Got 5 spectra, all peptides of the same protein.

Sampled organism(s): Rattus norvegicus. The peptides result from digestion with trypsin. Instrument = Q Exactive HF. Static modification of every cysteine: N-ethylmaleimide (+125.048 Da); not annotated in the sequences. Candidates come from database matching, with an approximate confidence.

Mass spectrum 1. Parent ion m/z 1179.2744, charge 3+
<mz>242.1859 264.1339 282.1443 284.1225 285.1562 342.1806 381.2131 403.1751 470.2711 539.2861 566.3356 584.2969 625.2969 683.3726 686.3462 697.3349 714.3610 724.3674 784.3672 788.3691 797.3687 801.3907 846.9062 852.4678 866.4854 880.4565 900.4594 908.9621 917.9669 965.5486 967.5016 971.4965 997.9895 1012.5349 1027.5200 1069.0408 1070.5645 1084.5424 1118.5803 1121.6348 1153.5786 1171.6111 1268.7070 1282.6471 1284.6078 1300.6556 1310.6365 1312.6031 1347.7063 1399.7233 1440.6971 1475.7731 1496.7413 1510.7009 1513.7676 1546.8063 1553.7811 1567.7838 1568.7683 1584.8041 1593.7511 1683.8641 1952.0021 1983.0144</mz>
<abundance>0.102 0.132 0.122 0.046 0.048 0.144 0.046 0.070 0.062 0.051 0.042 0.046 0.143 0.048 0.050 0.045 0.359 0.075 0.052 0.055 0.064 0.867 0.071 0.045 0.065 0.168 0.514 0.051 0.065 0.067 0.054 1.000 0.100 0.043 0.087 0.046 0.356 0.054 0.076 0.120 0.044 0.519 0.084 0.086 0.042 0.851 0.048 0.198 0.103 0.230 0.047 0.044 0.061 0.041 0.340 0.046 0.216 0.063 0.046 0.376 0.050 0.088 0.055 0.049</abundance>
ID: LKPPFPADVGVFGCPTTVANVETVAVSPTICR
Match confidence: almost certain
Alternative assignments: none
Fragment ions: [(403.1751, "y(2)+"), (714.3610, "y(5)+"), (801.3907, "y(6)+"), (900.4594, "y(7)+"), (971.4965, "y(8)+"), (1070.5645, "y(9)+"), (1171.6111, "y(10)+"), (1300.6556, "y(11)+"), (1399.7233, "y(12)+"), (1513.7676, "y(13)+"), (1584.8041, "y(14)+"), (1683.8641, "y(15)+"), (1983.0144, "y(18)+"), (242.1859, "b(2)+"), (965.5486, "b(9)+"), (1121.6348, "b(11)+"), (1268.7070, "b(12)+"), (1553.7811, "b(14)+"), (1952.0021, "b(18)+"), (1069.0408, "b(20)++"), (1118.5803, "b(21)++"), (697.3349, "y(5)-NH3+"), (784.3672, "y(6)-NH3+"), (1282.6471, "y(11)-H2O+"), (1496.7413, "y(13)-NH3+"), (1567.7838, "y(14)-NH3+"), (566.3356, "b(5)-NH3+"), (917.9669, "b(17)-H2O++"), (967.5016, "b(18)-H2O++"), (284.1225, "int. PAD"), (285.1562, "int. VAN"), (342.1806, "int. PPF"), (539.2861, "int. PADVGV"), (625.2969, "int. PPFPAD")]

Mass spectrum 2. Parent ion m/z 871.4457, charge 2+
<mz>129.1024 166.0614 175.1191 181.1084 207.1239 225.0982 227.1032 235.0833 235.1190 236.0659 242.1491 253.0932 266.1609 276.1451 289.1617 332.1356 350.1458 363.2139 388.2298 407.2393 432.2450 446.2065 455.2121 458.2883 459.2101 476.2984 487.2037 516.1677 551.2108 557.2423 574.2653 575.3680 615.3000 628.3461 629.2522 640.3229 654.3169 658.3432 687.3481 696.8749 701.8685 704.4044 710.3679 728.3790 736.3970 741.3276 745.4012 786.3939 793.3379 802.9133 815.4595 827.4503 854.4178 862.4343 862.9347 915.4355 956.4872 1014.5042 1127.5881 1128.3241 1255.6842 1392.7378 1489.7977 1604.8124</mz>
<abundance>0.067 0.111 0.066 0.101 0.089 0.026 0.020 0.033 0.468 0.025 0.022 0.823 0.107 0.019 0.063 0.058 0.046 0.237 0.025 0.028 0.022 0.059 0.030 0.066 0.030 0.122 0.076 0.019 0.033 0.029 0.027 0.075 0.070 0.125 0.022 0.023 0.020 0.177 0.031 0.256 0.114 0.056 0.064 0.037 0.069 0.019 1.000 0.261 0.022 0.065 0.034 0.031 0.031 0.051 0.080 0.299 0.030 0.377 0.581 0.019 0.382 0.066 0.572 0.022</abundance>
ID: HDPHKLVEGCLVGGR
Match confidence: almost certain
Alternative assignments: none
Fragment ions: [(175.1191, "y(1)+"), (289.1617, "y(3)+"), (388.2298, "y(4)+"), (786.3939, "y(7)+"), (915.4355, "y(8)+"), (1014.5042, "y(9)+"), (1127.5881, "y(10)+"), (1255.6842, "y(11)+"), (628.3461, "y(11)++"), (1392.7378, "y(12)+"), (696.8749, "y(12)++"), (1489.7977, "y(13)+"), (745.4012, "y(13)++"), (1604.8124, "y(14)+"), (802.9133, "y(14)++"), (253.0932, "b(2)+"), (350.1458, "b(3)+"), (487.2037, "b(4)+"), (615.3000, "b(5)+"), (728.3790, "b(6)+"), (827.4503, "b(7)+"), (956.4872, "b(8)+"), (736.3970, "y(13)-H2O++"), (235.0833, "b(2)-H2O+"), (332.1356, "b(3)-H2O+"), (710.3679, "b(6)-H2O+"), (225.0982, "a(2)+"), (459.2101, "a(4)+"), (862.4343, "p-H2O++"), (862.9347, "p-NH3++"), (207.1239, "int. PH-CO"), (235.1190, "int. PH"), (266.1609, "int. HK"), (363.2139, "int. PHK"), (476.2984, "int. PHKL"), (575.3680, "int. PHKLV"), (704.4044, "int. PHKLVE")]

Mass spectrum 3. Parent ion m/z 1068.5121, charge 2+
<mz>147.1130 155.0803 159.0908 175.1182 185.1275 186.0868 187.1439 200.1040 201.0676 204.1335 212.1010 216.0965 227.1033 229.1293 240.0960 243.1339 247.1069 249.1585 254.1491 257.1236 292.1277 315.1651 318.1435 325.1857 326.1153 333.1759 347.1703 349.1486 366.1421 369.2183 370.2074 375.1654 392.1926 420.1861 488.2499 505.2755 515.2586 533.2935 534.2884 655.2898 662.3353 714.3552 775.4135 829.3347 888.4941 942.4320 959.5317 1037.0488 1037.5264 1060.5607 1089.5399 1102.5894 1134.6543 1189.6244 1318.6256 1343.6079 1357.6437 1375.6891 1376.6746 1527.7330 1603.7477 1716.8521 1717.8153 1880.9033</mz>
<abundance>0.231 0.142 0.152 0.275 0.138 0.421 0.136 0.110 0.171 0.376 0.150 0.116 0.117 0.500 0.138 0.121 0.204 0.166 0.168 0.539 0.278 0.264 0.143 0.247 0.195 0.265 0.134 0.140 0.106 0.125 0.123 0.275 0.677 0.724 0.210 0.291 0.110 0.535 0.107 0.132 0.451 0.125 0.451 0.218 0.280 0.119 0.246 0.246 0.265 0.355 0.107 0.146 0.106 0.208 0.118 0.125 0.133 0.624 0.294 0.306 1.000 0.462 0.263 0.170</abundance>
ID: GAGAYICGEETALIESIEGK
Match confidence: almost certain
Alternative assignments: none
Fragment ions: [(147.1130, "y(1)+"), (204.1335, "y(2)+"), (333.1759, "y(3)+"), (533.2935, "y(5)+"), (662.3353, "y(6)+"), (775.4135, "y(7)+"), (888.4941, "y(8)+"), (959.5317, "y(9)+"), (1189.6244, "y(11)+"), (1375.6891, "y(13)+"), (1716.8521, "y(15)+"), (186.0868, "b(3)+"), (257.1236, "b(4)+"), (420.1861, "b(5)+"), (1603.7477, "b(15)+"), (315.1651, "y(3)-H2O+"), (515.2586, "b(6)-H2O+"), (1343.6079, "b(13)-H2O+"), (229.1293, "a(4)+"), (392.1926, "a(5)+"), (185.1275, "int. AL"), (200.1040, "int. AGA"), (243.1339, "int. IE"), (292.1277, "int. GAY")]

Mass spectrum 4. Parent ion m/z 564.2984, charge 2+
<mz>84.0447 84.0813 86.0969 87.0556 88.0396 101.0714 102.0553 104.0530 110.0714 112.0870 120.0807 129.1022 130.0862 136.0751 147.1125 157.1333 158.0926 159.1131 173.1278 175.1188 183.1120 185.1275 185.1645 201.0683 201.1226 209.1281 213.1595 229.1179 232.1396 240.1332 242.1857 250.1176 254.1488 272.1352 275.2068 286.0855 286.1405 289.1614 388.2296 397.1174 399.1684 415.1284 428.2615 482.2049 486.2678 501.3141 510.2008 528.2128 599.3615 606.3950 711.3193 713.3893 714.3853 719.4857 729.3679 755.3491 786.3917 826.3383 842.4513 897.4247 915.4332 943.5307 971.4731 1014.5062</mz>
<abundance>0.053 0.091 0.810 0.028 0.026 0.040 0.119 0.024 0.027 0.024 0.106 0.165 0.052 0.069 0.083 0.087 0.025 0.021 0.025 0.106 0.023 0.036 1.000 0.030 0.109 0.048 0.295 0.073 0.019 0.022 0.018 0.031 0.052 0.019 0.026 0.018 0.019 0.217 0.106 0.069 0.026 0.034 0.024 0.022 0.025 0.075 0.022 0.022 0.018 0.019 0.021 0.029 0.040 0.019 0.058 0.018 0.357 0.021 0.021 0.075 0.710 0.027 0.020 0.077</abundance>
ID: LVEGCLVGGR
Match confidence: almost certain
Alternative assignments: none
Fragment ions: [(175.1188, "y(1)+"), (232.1396, "y(2)+"), (289.1614, "y(3)+"), (388.2296, "y(4)+"), (501.3141, "y(5)+"), (729.3679, "y(6)+"), (786.3917, "y(7)+"), (915.4332, "y(8)+"), (1014.5062, "y(9)+"), (213.1595, "b(2)+"), (158.0926, "y(1)-NH3+"), (272.1352, "y(3)-NH3+"), (897.4247, "y(8)-H2O+"), (185.1645, "a(2)+"), (201.1226, "int. VE-CO"), (229.1179, "int. VE"), (286.0855, "int. GC"), (286.1405, "int. VEG"), (397.1174, "int. EGC-H2O"), (399.1684, "int. GCL"), (415.1284, "int. EGC"), (528.2128, "int. EGCL"), (84.0447, "immonium E-H2O"), (86.0969, "immonium L/I"), (102.0553, "immonium E"), (112.0870, "immonium R-NH3")]
Likely interfering peptide: RIESLNEEIAFLKK (3+, m/z 563.99): y(1)+ 147.1125, y(2)+ 275.2068, b(4)+ 486.2678, y(5)+ 606.3950, b(6)+ 713.3893, b(8)+ 971.4731

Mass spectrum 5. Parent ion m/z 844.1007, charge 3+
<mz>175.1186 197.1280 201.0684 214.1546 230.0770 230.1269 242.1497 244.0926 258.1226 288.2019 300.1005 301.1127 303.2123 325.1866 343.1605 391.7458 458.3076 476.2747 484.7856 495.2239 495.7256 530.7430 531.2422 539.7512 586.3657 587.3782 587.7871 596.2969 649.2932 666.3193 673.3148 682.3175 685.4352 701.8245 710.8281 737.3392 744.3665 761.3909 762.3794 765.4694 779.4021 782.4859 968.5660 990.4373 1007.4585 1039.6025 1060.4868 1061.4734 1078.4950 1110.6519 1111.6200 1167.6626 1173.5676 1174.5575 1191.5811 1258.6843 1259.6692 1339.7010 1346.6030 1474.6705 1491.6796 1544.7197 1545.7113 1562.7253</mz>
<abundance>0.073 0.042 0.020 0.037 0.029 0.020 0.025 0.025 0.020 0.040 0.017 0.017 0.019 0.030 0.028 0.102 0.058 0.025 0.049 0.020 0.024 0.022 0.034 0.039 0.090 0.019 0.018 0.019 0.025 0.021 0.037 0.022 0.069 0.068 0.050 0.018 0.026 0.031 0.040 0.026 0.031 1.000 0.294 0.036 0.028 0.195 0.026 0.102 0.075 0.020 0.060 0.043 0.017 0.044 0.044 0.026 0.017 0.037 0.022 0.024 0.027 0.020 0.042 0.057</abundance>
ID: QIEGHTICALGDGAAWPVQGLIR
Match confidence: almost certain
Alternative assignments: none
Fragment ions: [(175.1186, "y(1)+"), (288.2019, "y(2)+"), (458.3076, "y(4)+"), (586.3657, "y(5)+"), (685.4352, "y(6)+"), (782.4859, "y(7)+"), (391.7458, "y(7)++"), (968.5660, "y(8)+"), (484.7856, "y(8)++"), (1039.6025, "y(9)+"), (1167.6626, "y(11)+"), (1339.7010, "y(13)+"), (242.1497, "b(2)+"), (666.3193, "b(6)+"), (779.4021, "b(7)+"), (1007.4585, "b(8)+"), (1078.4950, "b(9)+"), (539.7512, "b(9)++"), (1191.5811, "b(10)+"), (596.2969, "b(10)++"), (682.3175, "b(12)++"), (710.8281, "b(13)++"), (1491.6796, "b(14)+"), (1562.7253, "b(15)+"), (476.2747, "y(8)-NH3++"), (649.2932, "b(6)-NH3+"), (761.3909, "b(7)-H2O+"), (762.3794, "b(7)-NH3+"), (990.4373, "b(8)-NH3+"), (495.2239, "b(8)-H2O++"), (1060.4868, "b(9)-H2O+"), (1061.4734, "b(9)-NH3+"), (530.7430, "b(9)-H2O++"), (531.2422, "b(9)-NH3++"), (1173.5676, "b(10)-H2O+"), (1174.5575, "b(10)-NH3+"), (1346.6030, "b(12)-NH3+"), (673.3148, "b(12)-H2O++"), (701.8245, "b(13)-H2O++"), (1474.6705, "b(14)-NH3+"), (737.3392, "b(14)-H2O++"), (1544.7197, "b(15)-H2O+"), (214.1546, "a(2)+"), (197.1280, "int. PV"), (230.0770, "int. GDG"), (230.1269, "int. AW-CO"), (244.0926, "int. DGA"), (258.1226, "int. AW"), (300.1005, "int. CA"), (301.1127, "int. GDGA"), (325.1866, "int. PVQ"), (343.1605, "int. LGDG"), (495.7256, "b(8)-H2O++ isotope")]

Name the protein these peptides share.
NADH dehydrogenase [ubiquinone] flavoprotein 1, mitochondrial (Ndufv1, A0A8I6ALF5).

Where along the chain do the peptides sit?
HDPHKLVEGCLVGGR (133-147), LVEGCLVGGR (138-147), GAGAYICGEETALIESIEGK (200-219), LKPPFPADVGVFGCPTTVANVETVAVSPTICR (225-256), QIEGHTICALGDGAAWPVQGLIR (418-440).

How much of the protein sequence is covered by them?
The covered part amounts to 90 of 464 residues (19%).